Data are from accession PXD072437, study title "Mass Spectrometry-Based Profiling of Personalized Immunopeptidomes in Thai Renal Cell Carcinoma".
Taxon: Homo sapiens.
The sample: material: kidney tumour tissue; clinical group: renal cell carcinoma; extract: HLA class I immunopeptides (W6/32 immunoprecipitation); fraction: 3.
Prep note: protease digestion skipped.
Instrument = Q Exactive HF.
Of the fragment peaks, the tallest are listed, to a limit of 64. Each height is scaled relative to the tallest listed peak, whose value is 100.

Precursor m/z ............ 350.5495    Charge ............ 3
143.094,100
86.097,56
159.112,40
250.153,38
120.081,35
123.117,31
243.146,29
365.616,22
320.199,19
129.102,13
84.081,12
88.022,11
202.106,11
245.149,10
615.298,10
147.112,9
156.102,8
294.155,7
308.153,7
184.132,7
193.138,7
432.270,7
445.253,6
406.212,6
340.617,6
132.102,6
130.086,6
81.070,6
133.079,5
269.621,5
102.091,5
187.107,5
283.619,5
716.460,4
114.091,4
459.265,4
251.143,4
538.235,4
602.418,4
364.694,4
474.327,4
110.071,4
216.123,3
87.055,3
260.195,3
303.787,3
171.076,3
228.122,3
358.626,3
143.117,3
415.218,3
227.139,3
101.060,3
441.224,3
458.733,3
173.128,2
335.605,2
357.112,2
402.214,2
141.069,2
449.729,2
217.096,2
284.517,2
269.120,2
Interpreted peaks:
147.11 → y1
260.20 → y2
474.33 → y4
602.42 → y5
716.46 → y6
432.27 → y7(2+)
187.11 → b2
129.10 → y1-H2O
130.09 → y1-NH3
159.11 → a2
84.08 → immonium K-NH3
86.10 → immonium L/I
87.06 → immonium N
120.08 → immonium F
Assignment: SVFNKTLLK
Confidence: confident, 99%
Modifications: none
Molecular formula: C49H84N12O13
Calculated monoisotopic mass: 1048.6281 Da
Error: -1.3 ppm
Matched intensity: 31%
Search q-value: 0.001
Source protein: Phospholipase B-like 1 (PLBD1, Q6P4A8)
Residues: 305-313
Precursor neutral mass: 1048.627 Da
Stretches of unproven order: S1-V2, T6-L7